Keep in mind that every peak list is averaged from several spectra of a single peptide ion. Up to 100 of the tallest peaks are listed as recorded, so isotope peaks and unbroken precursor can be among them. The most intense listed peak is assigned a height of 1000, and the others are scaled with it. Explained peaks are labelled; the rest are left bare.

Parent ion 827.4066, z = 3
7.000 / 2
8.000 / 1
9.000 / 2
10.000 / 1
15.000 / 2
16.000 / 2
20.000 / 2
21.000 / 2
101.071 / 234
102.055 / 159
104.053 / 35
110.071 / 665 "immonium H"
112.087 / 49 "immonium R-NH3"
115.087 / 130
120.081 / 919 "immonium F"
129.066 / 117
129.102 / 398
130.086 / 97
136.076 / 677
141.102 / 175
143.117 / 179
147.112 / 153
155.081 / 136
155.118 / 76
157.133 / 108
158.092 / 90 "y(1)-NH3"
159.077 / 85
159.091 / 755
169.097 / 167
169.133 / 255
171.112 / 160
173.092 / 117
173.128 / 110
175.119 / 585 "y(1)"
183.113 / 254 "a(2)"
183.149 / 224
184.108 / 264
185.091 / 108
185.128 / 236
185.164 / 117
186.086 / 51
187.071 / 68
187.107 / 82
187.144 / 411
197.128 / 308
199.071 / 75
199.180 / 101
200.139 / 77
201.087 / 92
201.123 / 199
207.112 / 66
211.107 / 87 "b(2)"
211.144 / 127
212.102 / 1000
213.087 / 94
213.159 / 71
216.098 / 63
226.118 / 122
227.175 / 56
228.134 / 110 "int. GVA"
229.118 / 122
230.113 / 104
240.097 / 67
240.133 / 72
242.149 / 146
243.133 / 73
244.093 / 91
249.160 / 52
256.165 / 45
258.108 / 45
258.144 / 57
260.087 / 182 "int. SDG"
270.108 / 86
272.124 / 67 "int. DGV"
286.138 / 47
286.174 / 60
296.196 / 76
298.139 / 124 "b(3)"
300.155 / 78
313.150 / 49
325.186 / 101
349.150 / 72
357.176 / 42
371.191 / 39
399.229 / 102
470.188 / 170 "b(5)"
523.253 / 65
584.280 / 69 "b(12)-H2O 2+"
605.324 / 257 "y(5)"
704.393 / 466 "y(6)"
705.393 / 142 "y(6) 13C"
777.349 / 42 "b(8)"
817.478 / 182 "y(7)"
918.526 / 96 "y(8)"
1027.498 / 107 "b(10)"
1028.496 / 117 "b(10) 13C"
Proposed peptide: Q(-17.03)VSDGVAHIHASFN(+0.98)N(+0.98)TIVTITDR (0.90)
Elemental formula: C107H166N30O38
Organism: Escherichia coli

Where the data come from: Organism: Escherichia coli. The fragments were produced by HCD.